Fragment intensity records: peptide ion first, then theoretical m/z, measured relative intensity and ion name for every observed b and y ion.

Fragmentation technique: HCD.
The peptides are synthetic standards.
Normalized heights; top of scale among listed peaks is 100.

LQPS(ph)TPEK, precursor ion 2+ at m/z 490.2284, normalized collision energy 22
mz:242.150 ab:100 [b_2+], mz:738.307 ab:82 [y_6+], mz:369.657 ab:11 [y_6++],
mz:373.208 ab:2 [y_3+], mz:433.686 ab:2 [y_7++], mz:147.113 ab:1 [y_1+]

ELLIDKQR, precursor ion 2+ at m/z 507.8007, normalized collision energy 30
mz:659.383 ab:100 [y_5+], mz:546.299 ab:93 [y_4+], mz:772.468 ab:75 [y_6+],
mz:431.272 ab:70 [y_3+], mz:243.134 ab:68 [b_2+], mz:386.737 ab:67 [y_6++],
mz:356.218 ab:22 [b_3+], mz:443.279 ab:21 [y_7++], mz:330.195 ab:19 [y_5++],
mz:303.178 ab:7 [y_2+], mz:175.119 ab:2 [y_1+], mz:273.653 ab:2 [y_4++],
mz:469.302 ab:2 [b_4+], mz:584.329 ab:2 [b_5+], mz:885.552 ab:2 [y_7+]

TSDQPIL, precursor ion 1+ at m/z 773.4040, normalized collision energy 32
mz:342.239 ab:100 [y_3+], mz:432.173 ab:34 [b_4+], mz:189.087 ab:32 [b_2+],
mz:304.114 ab:18 [b_3+], mz:529.225 ab:18 [b_5+], mz:245.186 ab:17 [y_2+],
mz:642.309 ab:6 [b_6+], mz:470.297 ab:3 [y_4+]

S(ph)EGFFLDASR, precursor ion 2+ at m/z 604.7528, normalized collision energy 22
mz:708.367 ab:100 [y_6+], mz:561.299 ab:59 [y_5+], mz:855.436 ab:48 [y_7+],
mz:912.457 ab:36 [y_8+], mz:448.215 ab:24 [y_4+], mz:333.188 ab:16 [y_3+],
mz:354.070 ab:14 [b_3+], mz:501.138 ab:14 [b_4+], mz:428.222 ab:13 [y_7++],
mz:175.119 ab:10 [y_1+], mz:262.151 ab:9 [y_2+], mz:297.048 ab:8 [b_2+]

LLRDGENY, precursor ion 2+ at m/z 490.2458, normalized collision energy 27
mz:798.410 ab:100 [b_7+], mz:684.367 ab:67 [b_6+], mz:182.081 ab:51 [y_1+],
mz:753.316 ab:35 [y_6+], mz:296.124 ab:16 [y_2+], mz:399.709 ab:14 [b_7++],
mz:866.400 ab:12 [y_7+], mz:227.175 ab:9 [b_2+], mz:383.277 ab:8 [b_3+],
mz:555.325 ab:6 [b_5+], mz:342.687 ab:5 [b_6++]

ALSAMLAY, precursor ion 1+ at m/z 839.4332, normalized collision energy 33
mz:474.238 ab:100 [b_5+], mz:343.198 ab:58 [b_4+], mz:185.128 ab:36 [b_2+],
mz:272.160 ab:33 [b_3+], mz:587.322 ab:20 [b_6+], mz:253.118 ab:17 [y_2+],
mz:182.081 ab:11 [y_1+], mz:366.202 ab:4 [y_3+], mz:658.359 ab:4 [b_7+]

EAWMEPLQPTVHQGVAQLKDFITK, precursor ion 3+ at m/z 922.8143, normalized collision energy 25
mz:1060.597 ab:100 [y_19++], mz:891.499 ab:31 [y_16++], mz:387.166 ab:18 [b_3+],
mz:1125.118 ab:18 [y_20++], mz:1190.638 ab:16 [y_21++], mz:647.249 ab:10 [b_5+],
mz:518.207 ab:5 [b_4+], mz:508.313 ab:3 [y_4+], mz:955.528 ab:3 [y_17++],
mz:1012.070 ab:3 [y_18++], mz:201.087 ab:2 [b_2+], mz:623.340 ab:2 [y_5+],
mz:742.915 ab:2 [y_13++], mz:985.445 ab:2 [b_8+], mz:1063.615 ab:2 [y_9+],
mz:1219.704 ab:2 [y_11+], mz:1283.678 ab:2 [y_22++], mz:1484.822 ab:2 [y_13+],
mz:1781.991 ab:2 [y_16+]

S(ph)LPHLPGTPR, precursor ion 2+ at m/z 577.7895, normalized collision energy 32
mz:527.294 ab:100 [y_5+], mz:437.748 ab:52 [y_8++], mz:777.437 ab:40 [y_7+],
mz:640.378 ab:36 [y_6+], mz:389.222 ab:16 [y_7++], mz:874.489 ab:9 [y_8+],
mz:175.119 ab:3 [y_1+], mz:272.172 ab:2 [y_2+], mz:494.290 ab:2 [y_9++],
mz:515.201 ab:1 [b_4+], mz:628.285 ab:1 [b_5+]

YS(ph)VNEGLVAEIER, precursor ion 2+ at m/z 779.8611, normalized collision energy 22
mz:886.499 ab:100 [y_8+], mz:617.325 ab:93 [y_5+], mz:716.394 ab:83 [y_6+],
mz:546.288 ab:68 [y_4+], mz:1129.585 ab:53 [y_10+], mz:1015.542 ab:34 [y_9+],
mz:304.162 ab:29 [y_2+], mz:417.246 ab:29 [y_3+], mz:673.223 ab:25 [b_5+],
mz:175.119 ab:18 [y_1+], mz:331.069 ab:17 [b_2+], mz:829.478 ab:17 [y_7+],
mz:544.180 ab:14 [b_4+], mz:1228.653 ab:12 [y_11+], mz:942.397 ab:10 [b_8+]

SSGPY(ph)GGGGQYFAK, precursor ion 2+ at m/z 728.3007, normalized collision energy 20
mz:641.269 ab:100 [y_12++], mz:612.758 ab:52 [y_11++], mz:884.426 ab:7 [y_9+],
mz:684.785 ab:6 [y_13++], mz:218.150 ab:5 [y_2+], mz:365.218 ab:5 [y_3+],
mz:572.175 ab:5 [b_5+], mz:147.113 ab:4 [y_1+], mz:827.405 ab:4 [y_8+],
mz:528.282 ab:3 [y_4+], mz:770.383 ab:3 [y_7+], mz:629.197 ab:2 [b_6+],
mz:713.362 ab:2 [y_6+], mz:928.320 ab:2 [b_10+], mz:1091.383 ab:2 [b_11+],
mz:1238.451 ab:2 [b_12+], mz:1309.489 ab:2 [b_13+], mz:686.218 ab:1 [b_7+],
mz:743.240 ab:1 [b_8+], mz:1127.456 ab:1 [y_10+], mz:1224.509 ab:1 [y_11+]

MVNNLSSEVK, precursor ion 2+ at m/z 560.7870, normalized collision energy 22
mz:890.458 ab:100 [y_8+], mz:231.116 ab:46 [b_2+], mz:549.288 ab:36 [y_5+],
mz:776.415 ab:15 [y_7+], mz:989.526 ab:13 [y_9+], mz:662.372 ab:12 [y_6+],
mz:572.286 ab:11 [b_5+], mz:147.113 ab:9 [y_1+], mz:246.181 ab:9 [y_2+],
mz:445.733 ab:9 [y_8++], mz:345.159 ab:8 [b_3+], mz:462.256 ab:8 [y_4+],
mz:495.267 ab:6 [y_9++], mz:459.202 ab:5 [b_4+], mz:875.393 ab:5 [b_8+],
mz:974.461 ab:3 [b_9+], mz:375.224 ab:2 [y_3+], mz:659.318 ab:2 [b_6+]

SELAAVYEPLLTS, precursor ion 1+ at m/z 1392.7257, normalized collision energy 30
mz:530.318 ab:100 [y_5+], mz:472.240 ab:99 [b_5+], mz:571.309 ab:57 [b_6+],
mz:401.203 ab:40 [b_4+], mz:330.166 ab:30 [b_3+], mz:734.372 ab:25 [b_7+],
mz:863.415 ab:20 [b_8+], mz:320.182 ab:12 [y_3+]